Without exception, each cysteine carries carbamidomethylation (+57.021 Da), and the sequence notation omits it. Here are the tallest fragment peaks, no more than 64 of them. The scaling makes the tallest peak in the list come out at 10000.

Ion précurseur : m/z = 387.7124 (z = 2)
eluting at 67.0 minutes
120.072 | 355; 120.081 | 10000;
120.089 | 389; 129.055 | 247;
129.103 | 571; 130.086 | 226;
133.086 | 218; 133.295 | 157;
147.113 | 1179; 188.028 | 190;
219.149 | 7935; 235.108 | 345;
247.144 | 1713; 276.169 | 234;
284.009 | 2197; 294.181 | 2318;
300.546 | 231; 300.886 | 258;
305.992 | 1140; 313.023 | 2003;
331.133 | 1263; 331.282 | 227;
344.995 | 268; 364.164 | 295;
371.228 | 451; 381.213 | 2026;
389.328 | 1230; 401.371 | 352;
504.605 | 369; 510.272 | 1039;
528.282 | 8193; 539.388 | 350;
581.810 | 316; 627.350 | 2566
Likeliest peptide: FVFSFK (confidence 0.99)
Elemental formula: C41H55N7O8 | Theoretical neutral mass: 773.4112 Da | Precursor error: -1.2 ppm | Matched intensity: 75% | Precursor neutral mass: 773.410 Da
Marked peaks:
ion	m/z
y1+	147.11
y2+	294.18
y3+	381.21
y4+	528.28
y5+	627.35
b2+	247.14
y1-H2O+	129.10
y1-NH3+	130.09
y2-H2O+	276.17
y4-H2O+	510.27
a2+	219.15
int FS	235.11
imm F	120.08

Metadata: Source species: Homo sapiens. The proteins underwent trypsin digestion. The experiment used HCD for fragmentation.